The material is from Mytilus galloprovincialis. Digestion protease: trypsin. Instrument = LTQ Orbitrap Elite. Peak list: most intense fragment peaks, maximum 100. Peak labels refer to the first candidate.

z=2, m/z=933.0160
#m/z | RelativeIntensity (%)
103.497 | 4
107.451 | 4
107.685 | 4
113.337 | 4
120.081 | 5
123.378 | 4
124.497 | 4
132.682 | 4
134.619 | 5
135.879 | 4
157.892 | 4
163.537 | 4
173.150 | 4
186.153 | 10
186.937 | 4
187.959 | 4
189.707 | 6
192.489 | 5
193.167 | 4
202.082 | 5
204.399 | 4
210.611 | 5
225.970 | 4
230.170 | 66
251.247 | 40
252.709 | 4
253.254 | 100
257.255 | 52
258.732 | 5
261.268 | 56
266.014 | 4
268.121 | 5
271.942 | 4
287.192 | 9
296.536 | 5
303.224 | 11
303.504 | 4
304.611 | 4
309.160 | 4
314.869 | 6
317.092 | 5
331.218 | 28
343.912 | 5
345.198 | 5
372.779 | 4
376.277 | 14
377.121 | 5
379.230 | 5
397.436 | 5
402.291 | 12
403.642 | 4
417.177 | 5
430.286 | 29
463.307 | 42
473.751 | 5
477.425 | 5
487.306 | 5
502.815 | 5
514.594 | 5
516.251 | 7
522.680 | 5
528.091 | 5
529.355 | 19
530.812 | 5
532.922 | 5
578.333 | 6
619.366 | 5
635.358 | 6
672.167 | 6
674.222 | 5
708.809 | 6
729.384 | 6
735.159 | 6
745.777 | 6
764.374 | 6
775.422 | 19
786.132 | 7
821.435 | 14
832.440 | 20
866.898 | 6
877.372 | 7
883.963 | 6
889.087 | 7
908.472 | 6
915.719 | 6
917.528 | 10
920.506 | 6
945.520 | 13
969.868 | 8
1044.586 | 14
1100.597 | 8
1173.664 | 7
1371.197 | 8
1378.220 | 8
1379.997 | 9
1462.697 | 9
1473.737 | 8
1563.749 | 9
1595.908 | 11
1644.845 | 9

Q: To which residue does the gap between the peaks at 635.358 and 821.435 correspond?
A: The distance between the peaks is 186.077, which fits the residue mass of tryptophan (W), 186.079.

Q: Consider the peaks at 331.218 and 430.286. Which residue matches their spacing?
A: The gap amounts to 99.068; the matching residue is valine (V) at residue mass 99.068.

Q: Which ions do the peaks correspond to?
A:
* 376.277 = y1
* 463.307 = y2
* 578.333 = y3
* 635.358 = y4
* 821.435 = y5
* 920.506 = y6
* 331.218 = b1
* 430.286 = b2
* 529.355 = b3
* 775.422 = b5
* 832.440 = b6
* 945.520 = b7
* 1044.586 = b8
* 303.224 = a1
* 402.291 = a2
* 917.528 = a7
* 417.177 = internal-MDGL
* 230.170 = cleaved tag

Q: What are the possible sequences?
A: (+229.16)-TVVMDGLVWGN(+0.98)SK(+229.16), probability 99%